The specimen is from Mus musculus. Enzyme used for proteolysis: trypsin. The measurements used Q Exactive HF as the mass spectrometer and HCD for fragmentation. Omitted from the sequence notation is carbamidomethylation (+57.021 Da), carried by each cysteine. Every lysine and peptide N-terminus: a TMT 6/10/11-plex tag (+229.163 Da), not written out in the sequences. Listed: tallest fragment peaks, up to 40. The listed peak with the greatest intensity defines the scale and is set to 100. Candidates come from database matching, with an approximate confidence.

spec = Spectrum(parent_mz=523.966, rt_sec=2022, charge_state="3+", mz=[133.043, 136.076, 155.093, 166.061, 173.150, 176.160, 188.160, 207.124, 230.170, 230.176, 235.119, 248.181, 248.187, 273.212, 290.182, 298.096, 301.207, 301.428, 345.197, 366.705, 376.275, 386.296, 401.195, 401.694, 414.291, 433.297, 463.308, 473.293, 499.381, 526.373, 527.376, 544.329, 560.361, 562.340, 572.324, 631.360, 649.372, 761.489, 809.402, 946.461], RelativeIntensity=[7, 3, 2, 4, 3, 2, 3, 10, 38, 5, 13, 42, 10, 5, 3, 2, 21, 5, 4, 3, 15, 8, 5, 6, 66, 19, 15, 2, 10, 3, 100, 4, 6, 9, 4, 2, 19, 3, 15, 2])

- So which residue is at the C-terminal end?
  Lysine, symbol K.

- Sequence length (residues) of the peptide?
  Length: 10 residues.

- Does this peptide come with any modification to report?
  No, none.

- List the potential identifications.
  ALIPHCSEGK [0.99]

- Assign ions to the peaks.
  376.28 = y1; 433.30 = y2; 562.34 = y3; 649.37 = y4; 809.40 = y5; 946.46 = y6; 301.21 = b1; 414.29 = b2; 527.38 = b3; 761.49 = b5; 544.33 = y3-H2O; 631.36 = y4-H2O; 273.21 = a1; 386.30 = a2; 499.38 = a3; 207.12 = internal PH-CO; 235.12 = internal PH; 298.10 = internal HC; 133.04 = immonium C(cam); 230.17 = cleaved tag

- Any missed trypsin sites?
  No missed sites.